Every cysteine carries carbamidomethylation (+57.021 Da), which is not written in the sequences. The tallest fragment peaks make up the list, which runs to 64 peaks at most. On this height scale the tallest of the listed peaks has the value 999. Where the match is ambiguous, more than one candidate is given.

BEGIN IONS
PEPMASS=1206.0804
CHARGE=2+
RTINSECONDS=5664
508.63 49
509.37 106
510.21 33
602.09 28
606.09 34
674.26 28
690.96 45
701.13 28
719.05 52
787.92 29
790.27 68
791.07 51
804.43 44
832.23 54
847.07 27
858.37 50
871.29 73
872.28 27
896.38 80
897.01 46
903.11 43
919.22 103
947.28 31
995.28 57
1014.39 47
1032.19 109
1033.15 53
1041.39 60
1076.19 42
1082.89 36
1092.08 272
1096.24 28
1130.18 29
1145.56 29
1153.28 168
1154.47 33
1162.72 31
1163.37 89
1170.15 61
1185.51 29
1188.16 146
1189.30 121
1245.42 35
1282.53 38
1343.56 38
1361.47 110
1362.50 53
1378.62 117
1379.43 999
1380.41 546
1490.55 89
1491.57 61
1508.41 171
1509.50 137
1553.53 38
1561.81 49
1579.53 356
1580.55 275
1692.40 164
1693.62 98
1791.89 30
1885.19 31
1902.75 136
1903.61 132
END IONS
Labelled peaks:
y4: 509.37
y7 +SFD: 858.37
y8 +H: 995.28
y9 +T: 1096.24
y10 +G: 1153.28
y11 +E: 1282.53
y12 +P: 1379.43
y13 +E: 1508.41
y14 +A: 1579.53
y14++: 790.27
y15 +I: 1692.40
y16++ +V: 896.38
y19++ +FED: 1092.08
b6: 719.05
b7 +I: 832.23
b8 +A: 903.11
b9 +E: 1032.19
b14: 1553.53
b17 +SFD: 1902.75
y5-H2O: 606.09
y12-H2O: 1361.47
y13-H2O: 1490.55
b5-H2O: 602.09
b6-H2O: 701.13
b9-H2O: 1014.39
a6: 690.96
y4 iso1: 510.21
b9 iso1: 1033.15
y10 iso1: 1154.47
y12 iso1: 1380.41
y13 iso1: 1509.50
y14 iso1: 1580.55
b17 iso1: 1903.61
Likeliest peptide: IDFEDVIAEPEGTHSFDGIWK(+6.02)
Confidence: near certain, 99%
Mods: a heavy SILAC label on K21; Molecular formula: C104[13C]6H157N25O36; Precursor error: +1.6 ppm; Intensity explained: 73%; Backbone bonds with an ion: 12 of 20; Species: Mus musculus; Precursor neutral mass: 2410.146 Da; Residues the ladder does not order: I1-D2, F3-D5, S15-D17, G18-K21

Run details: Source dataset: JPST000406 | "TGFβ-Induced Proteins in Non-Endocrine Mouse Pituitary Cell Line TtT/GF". Sample from Mus musculus. Sample conditions: strain: TtT/GF; material: cultured cells; silac mix: vehicle (light) and SB431542 TGFβ receptor I inhibitor (heavy); fraction: fraction 1. Peptides were produced with trypsin as the protease. MS/MS acquired on LTQ Orbitrap. MS2 resolution: low (0.5 m/z tolerance).